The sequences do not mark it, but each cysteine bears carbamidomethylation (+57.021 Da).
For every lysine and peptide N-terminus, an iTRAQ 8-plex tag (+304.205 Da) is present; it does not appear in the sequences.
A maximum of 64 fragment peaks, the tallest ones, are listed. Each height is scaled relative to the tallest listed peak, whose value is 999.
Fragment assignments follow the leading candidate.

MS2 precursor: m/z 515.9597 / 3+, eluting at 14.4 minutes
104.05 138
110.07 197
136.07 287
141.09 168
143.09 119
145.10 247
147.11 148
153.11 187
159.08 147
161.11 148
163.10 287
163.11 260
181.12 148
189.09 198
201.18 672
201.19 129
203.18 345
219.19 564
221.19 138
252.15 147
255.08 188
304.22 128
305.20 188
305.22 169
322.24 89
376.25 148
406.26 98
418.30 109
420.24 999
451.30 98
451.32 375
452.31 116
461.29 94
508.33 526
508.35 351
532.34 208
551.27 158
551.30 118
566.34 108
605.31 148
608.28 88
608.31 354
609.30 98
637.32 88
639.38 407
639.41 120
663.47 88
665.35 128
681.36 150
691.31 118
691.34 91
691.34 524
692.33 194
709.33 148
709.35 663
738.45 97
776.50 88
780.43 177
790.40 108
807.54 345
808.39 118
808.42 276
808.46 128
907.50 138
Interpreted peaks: 451.32 y_1 | 508.33 y_2 | 639.38 y_3 | 738.45 y_4 | 420.24 b_1 | 551.27 b_2 | 608.31 b_3 | 709.35 b_4 | 808.42 b_5 | 907.50 b_6 | 691.34 b_4-H2O | 790.40 b_5-H2O | 780.43 a_5 | 104.05 M immonium
Sequence: DMGTVVMGK
Assignment confidence: 0.99
PTMs: only the fixed ones; Chemical formula: C52[13C]14H116N16[15N]2O19S2; Calculated monoisotopic mass: 1544.8516 Da; Intensity explained: 33%; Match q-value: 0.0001; Order not shown by the fragments: none

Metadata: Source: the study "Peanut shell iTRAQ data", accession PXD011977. Sample origin: Arachis hypogaea. The sample: run type: fraction series; material: shell; extract: high-pH reversed-phase peptide fraction; itraq channels: mixed treatment conditions. Protease used: trypsin. Instrument: TripleTOF 5600.